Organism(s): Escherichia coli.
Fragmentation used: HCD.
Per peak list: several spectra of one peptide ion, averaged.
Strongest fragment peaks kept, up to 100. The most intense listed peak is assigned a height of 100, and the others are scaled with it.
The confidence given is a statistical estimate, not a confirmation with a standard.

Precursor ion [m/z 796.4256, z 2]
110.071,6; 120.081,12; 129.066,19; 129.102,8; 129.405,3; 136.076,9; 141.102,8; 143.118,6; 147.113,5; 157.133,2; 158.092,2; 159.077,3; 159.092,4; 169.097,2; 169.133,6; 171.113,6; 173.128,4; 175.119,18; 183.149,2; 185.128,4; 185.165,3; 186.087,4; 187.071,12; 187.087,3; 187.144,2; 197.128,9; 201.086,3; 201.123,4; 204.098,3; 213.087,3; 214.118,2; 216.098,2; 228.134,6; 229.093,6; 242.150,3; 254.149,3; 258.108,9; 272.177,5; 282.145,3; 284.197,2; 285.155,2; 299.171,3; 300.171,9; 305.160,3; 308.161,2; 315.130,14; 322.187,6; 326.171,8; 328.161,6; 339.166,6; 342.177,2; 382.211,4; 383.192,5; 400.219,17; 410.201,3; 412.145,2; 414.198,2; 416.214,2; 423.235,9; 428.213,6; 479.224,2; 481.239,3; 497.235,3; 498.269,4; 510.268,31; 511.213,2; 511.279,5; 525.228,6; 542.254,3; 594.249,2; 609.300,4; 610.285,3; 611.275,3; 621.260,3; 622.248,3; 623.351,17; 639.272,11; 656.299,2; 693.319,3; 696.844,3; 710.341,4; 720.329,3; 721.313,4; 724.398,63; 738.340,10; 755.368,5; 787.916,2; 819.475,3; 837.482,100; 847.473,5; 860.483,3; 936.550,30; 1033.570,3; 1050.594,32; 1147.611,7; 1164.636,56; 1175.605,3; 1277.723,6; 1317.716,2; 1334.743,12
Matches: {"GAEGLNNVITLSTFR": "99%"}
Chemical formula: C69H114N20O23
Matched intensity: 74%
Protein: Thiol peroxidase (tpx, P0A862)
Order not shown by the fragments: G1-A2
Peak identities: imm. F (120.081); b2 (129.066); int. GL-CO (143.118); y1-NH3 (158.092); int. EG-CO (159.077); int. GL (171.113); int. LS-CO (173.128); y1 (175.119); int. EG (187.071); int. AE (201.086); int. LS (201.123); int. NV (214.118); int. LN (228.134); int. NN (229.093); b3 (258.108); int. GLN (285.155); y2-NH3 (305.160); b4 (315.130); y2 (322.187); int. NNV (328.161); int. LNN (342.177); a5 (400.219); b5-H2O (410.201); int. EGLN (414.198); y3 (423.235); b5 (428.213); y4 (510.268); y4 13C (511.279); b6-NH3 (525.228); b6 (542.254); y5 (623.351); b7-NH3 (639.272); b7 (656.299); y6 (724.398); b8-NH3 (738.340); b8 (755.368); precursor-NH3++ (787.916); y7-H2O (819.475); y7 (837.482); y8 (936.550); y9-NH3 (1033.570); y9 (1050.594); y10-NH3 (1147.611); y10 (1164.636); y11 (1277.723); y12-NH3 (1317.716); y12 (1334.743)